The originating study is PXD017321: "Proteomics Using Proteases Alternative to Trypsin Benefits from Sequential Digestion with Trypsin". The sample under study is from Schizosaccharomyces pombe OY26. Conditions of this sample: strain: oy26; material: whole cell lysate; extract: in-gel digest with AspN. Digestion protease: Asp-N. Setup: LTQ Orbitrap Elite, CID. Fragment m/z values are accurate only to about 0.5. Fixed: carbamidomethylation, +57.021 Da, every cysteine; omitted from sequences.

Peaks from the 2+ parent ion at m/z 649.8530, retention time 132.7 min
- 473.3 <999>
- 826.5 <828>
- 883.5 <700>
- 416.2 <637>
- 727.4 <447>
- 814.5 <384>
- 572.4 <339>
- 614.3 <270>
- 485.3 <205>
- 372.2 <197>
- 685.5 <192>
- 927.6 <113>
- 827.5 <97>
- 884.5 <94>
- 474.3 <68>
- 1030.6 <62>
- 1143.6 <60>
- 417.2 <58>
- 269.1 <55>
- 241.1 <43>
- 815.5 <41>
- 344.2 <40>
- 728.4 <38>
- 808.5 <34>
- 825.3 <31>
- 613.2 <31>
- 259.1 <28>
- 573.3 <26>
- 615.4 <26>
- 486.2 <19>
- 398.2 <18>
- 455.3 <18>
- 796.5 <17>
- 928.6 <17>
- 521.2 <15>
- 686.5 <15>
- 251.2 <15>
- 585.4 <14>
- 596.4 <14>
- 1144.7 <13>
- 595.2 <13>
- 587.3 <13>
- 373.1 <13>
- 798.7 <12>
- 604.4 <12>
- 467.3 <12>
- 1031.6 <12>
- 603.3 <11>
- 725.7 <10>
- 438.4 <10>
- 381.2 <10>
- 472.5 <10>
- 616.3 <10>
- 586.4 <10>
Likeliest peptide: (ac)-SELIELVGFLH
Confidence: confident
Matched intensity: 95%; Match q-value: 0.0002; Source protein: Protein HGH1 homolog (hgh1, Q10498); Position in protein: 2-12; Organism: Schizosaccharomyces pombe; Stretches of unproven order: S1-E2
Fragment annotation: 269.1 y2 | 416.2 y3 | 473.3 y4 | 572.4 y5 | 685.5 y6 | 814.5 y7 | 927.6 y8 | 259.1 b2 | 372.2 b3 | 485.3 b4 | 614.3 b5 | 727.4 b6 | 826.5 b7 | 883.5 b8 | 1030.6 b9 | 1143.6 b10 | 241.1 b2-H2O | 808.5 b7-H2O | 344.2 a3 | 373.1 b3 13C | 417.2 y3 13C | 474.3 y4 13C | 486.2 b4 13C | 573.3 y5 13C | 615.4 b5 13C | 686.5 y6 13C | 728.4 b6 13C | 815.5 y7 13C | 827.5 b7 13C | 884.5 b8 13C | 928.6 y8 13C | 1031.6 b9 13C | 1144.7 b10 13C